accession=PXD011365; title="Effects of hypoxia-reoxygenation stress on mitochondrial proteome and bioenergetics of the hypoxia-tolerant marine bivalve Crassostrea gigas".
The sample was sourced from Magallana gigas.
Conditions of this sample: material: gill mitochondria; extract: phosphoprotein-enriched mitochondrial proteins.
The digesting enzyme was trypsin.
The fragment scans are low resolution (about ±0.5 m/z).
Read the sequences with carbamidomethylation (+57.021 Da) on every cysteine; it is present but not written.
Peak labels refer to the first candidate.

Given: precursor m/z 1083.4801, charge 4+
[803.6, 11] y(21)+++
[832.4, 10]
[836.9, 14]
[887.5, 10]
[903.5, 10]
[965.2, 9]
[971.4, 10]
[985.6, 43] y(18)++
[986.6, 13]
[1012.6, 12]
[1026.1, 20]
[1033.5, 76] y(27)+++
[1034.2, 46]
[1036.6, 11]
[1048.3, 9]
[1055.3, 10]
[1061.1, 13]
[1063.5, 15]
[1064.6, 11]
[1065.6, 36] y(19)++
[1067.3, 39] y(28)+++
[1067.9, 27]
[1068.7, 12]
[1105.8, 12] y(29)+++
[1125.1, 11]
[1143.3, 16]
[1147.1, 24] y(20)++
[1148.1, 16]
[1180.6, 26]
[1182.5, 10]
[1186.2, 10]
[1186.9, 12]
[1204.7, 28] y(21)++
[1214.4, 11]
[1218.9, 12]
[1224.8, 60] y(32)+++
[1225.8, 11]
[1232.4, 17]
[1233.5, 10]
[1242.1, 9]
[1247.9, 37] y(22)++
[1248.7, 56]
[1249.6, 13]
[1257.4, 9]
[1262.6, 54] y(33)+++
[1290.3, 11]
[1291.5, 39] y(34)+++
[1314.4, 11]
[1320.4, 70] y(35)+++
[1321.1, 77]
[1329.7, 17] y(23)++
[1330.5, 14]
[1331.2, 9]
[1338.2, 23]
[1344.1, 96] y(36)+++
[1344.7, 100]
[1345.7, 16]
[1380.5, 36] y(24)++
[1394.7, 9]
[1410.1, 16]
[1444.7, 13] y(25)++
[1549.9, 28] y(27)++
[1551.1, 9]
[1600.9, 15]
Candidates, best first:
- N[+0.9840]WASSLDELDTPIETYSDYCPTVAAGTDKHEYTSYSSR: 60%
- NWASSLDELDTPIETYSDYCPTVAAGTDKHEYTSYSSR as its M+1 isotope: 30%